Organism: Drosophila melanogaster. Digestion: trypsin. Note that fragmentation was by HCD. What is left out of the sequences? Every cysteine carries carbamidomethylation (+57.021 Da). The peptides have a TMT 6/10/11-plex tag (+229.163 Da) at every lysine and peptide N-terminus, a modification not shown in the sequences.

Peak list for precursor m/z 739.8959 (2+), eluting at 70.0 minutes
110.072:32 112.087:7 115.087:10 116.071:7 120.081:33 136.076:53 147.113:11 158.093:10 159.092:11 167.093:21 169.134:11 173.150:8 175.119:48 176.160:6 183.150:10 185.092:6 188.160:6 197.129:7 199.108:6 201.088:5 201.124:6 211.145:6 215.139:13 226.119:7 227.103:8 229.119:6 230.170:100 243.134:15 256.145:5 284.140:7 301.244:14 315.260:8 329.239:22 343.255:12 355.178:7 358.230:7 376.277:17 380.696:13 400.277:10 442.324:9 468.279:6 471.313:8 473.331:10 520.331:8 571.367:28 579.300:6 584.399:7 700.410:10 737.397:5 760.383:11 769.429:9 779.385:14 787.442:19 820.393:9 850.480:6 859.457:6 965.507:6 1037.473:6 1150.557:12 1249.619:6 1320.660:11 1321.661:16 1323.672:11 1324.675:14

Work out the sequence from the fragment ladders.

From precursor m/z 739.8959 and charge 2+, the neutral mass comes to 1477.777 Da.

y fragments, read from the C-terminus, starting with one water and one proton (19.018):
y1 175.119: +156.101 = R
y 779.385: +604.266 = a stretch of undetermined residues
y 1037.473: +258.088 = a gap consistent with E + E
y 1150.557: +113.084 = L/I
MH+ minus the last y ion: 328.23 = V with the terminal +229.16

b series | from N-terminus | start H+ (1.007):
b1 329.239: +328.232 = V with the terminal +229.16
b2 442.324: +113.085 = L/I
b3 571.367: +129.043 = E
b4 700.410: +129.043 = E
b5 787.442: +87.032 = S

Across the two ladders, b 787.442 to the complement of y 175.119: 517.23 = a stretch of undetermined residues

Combined: VLEES<517.23>R. These steps give only the mass of each gap. Each L may be isoleucine.

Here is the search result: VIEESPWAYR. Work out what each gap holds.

517.23 Da is PWAY, whose residues add up to 517.233.
Total: 1477.777 Da calculated, 1477.777 Da from the precursor.

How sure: 0.99
Assigned peaks: Imm-R-NH3 112.09 | Imm-Y 136.08 | y1-NH3 158.09 | Imm-W 159.09 | y1 175.12 | tag ion 230.17 | a1 301.24 | b1 329.24 | int PWA 355.18 | b2 442.32 | b3 571.37 | b4 700.41 | b5-H2O 769.43 | y6 779.39 | b5 787.44 | y8 1037.47 | y9 1150.56